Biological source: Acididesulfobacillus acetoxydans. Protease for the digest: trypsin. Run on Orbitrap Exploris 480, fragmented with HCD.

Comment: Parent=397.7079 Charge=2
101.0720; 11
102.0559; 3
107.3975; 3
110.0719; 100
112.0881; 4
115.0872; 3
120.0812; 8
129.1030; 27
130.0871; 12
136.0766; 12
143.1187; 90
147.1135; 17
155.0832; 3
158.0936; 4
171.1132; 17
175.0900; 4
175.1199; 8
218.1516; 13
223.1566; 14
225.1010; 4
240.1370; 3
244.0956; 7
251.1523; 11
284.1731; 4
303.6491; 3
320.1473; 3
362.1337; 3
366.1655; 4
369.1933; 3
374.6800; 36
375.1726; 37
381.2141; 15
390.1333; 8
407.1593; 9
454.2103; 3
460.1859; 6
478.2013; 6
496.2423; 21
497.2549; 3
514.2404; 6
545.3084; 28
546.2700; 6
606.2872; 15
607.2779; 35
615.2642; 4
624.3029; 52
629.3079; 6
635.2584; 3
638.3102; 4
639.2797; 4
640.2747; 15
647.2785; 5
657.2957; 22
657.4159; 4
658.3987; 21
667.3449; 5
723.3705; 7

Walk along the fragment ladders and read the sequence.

The precursor m/z of 397.7079 at charge 2+ translates to a neutral mass of 793.401 Da.

The y ladder begins at 19.018 (water plus a proton) and is read from the C-terminus:
y1 147.1135: +128.0957 = K
y2 218.1516: +71.0381 = A
y3 381.2141: +163.0625 = Y
y4 496.2423: +115.0282 = D
y5 624.3029: +128.0606 = Q
y6 723.3705: +99.0676 = V
Gap from the last y ion to MH+: 71.04 = A

Record: peptide AVQDYAK, matched; mass 793.397 Da, calculated.

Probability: 0.99
Identified fragments: imm Q = 101.0720; y1-H2O = 129.1030; y1-NH3 = 130.0871; imm Y = 136.0766; a2 = 143.1187; y1 = 147.1135; b2 = 171.1132; y2 = 218.1516; y5-H2O^2 = 303.6491; y3 = 381.2141; int QDY = 407.1593; y4 = 496.2423; y5-H2O = 606.2872; y5-NH3 = 607.2779; y5 = 624.3029; y6 = 723.3705